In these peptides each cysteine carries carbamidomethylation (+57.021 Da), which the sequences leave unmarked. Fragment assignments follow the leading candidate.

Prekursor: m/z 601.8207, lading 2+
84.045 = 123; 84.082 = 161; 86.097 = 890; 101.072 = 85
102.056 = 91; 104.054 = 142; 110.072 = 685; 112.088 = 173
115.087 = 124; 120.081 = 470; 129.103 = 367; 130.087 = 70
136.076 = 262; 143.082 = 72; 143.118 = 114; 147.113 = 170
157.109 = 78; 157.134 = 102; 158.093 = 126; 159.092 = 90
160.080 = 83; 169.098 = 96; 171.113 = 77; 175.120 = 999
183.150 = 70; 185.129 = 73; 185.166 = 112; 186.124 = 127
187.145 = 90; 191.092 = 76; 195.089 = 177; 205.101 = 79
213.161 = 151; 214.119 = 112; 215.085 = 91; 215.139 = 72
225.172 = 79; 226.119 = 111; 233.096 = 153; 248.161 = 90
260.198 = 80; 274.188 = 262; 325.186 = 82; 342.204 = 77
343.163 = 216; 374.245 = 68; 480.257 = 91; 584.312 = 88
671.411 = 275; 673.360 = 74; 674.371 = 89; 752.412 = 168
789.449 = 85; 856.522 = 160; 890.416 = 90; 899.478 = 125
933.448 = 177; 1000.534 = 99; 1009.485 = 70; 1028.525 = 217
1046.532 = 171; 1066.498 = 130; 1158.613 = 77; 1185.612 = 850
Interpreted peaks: 175.120 (y1), 933.448 (y7), 1046.532 (y8), 752.412 (b6), 899.478 (b7), 1028.525 (b8), 157.109 (y1-H2O), 158.093 (y1-NH3), 1000.534 (a8), 84.045 (immonium E-H2O), 86.097 (immonium L/I), 102.056 (immonium E), 112.088 (immonium R-NH3), 120.081 (immonium F), 136.076 (immonium Y)
ID: RLYTAFFER (confident)
Theoretical neutral mass: 1201.6244 Da
Precursor mass error: +2.0 ppm
Matched intensity: 37%
Backbone bonds with an ion: 5 of 8
Taxon: Streptomyces rimosus
Observed mass: 1201.627 Da
Order not fixed by the main ion series: Y3-F6

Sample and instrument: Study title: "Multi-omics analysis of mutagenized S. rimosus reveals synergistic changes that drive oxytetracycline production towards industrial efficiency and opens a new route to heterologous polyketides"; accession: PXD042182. Origin (species): Streptomyces rimosus subsp. rimosus. The sample: material: cells. Proteins were subjected to digestion with trypsin. Recorded on Q Exactive HF. Fragment m/z values are singly charged equivalents where a charge could be assigned, and as recorded otherwise.